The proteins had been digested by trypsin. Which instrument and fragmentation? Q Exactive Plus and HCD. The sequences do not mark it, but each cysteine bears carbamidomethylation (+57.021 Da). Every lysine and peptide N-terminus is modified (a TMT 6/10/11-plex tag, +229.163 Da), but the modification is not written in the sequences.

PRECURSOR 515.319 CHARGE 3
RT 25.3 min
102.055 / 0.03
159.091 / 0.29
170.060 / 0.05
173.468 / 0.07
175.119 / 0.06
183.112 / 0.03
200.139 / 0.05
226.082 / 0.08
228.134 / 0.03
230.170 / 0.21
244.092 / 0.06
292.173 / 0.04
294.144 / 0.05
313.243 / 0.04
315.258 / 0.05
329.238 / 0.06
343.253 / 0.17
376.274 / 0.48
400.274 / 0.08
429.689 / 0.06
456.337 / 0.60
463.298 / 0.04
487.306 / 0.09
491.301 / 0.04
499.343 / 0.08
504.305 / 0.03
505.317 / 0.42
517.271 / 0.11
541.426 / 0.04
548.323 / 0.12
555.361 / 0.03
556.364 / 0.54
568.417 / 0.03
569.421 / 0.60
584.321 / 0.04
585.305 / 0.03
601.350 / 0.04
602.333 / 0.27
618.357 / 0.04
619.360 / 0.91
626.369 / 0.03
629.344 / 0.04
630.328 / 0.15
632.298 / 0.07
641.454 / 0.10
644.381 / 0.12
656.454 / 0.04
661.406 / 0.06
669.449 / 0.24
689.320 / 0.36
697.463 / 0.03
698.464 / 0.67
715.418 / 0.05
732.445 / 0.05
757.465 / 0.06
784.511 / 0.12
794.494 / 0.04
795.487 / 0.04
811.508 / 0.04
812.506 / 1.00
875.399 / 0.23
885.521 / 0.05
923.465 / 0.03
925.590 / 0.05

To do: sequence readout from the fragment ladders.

The 3+ precursor at m/z 515.319 corresponds to a neutral mass of 1542.935 Da.

Series: y; read from: C-terminus; start: water plus a proton (19.018):
y1 376.274: +357.256 = K(+229.16)
y2 505.317: +129.043 = E
y3 619.360: +114.043 = N
y4 732.445: +113.085 = L/I
Remaining mass between the last y ion and MH+: 811.50 = an unassigned stretch

b series from the N-terminal end, starting value H+ (1.007):
b1 343.253: +342.246 = L/I with the terminal +229.16
b2 456.337: +113.084 = L/I
b3 569.421: +113.084 = L/I
b4 698.464: +129.043 = E
b5 812.506: +114.042 = N
b6 925.590: +113.084 = L/I
Delta mass, final b ion to full peptide (MH+ minus water): 600.34 = an unassigned stretch

Assigned peptide ILIENINEK, theoretical mass 1542.939 Da. The steps do not tell L from I, so the letters chosen there are not shown by the ladders.

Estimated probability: 0.99
Ion assignments: [(812.506, "b5"), (619.360, "y3"), (698.464, "b4"), (456.337, "b2"), (569.421, "b3"), (376.274, "y1"), (505.317, "y2"), (602.333, "y3-NH3"), (230.170, "intact tag"), (343.253, "b1"), (784.511, "a5"), (487.306, "y2-H2O"), (226.082, "internal-EN-H2O"), (244.092, "internal-EN"), (732.445, "y4"), (200.139, "internal-NI-CO"), (925.590, "b6"), (715.418, "y4-NH3"), (315.258, "a1"), (601.350, "y8(2+)"), (541.426, "a3"), (794.494, "b5-H2O"), (228.134, "internal-NI"), (102.055, "immonium E")]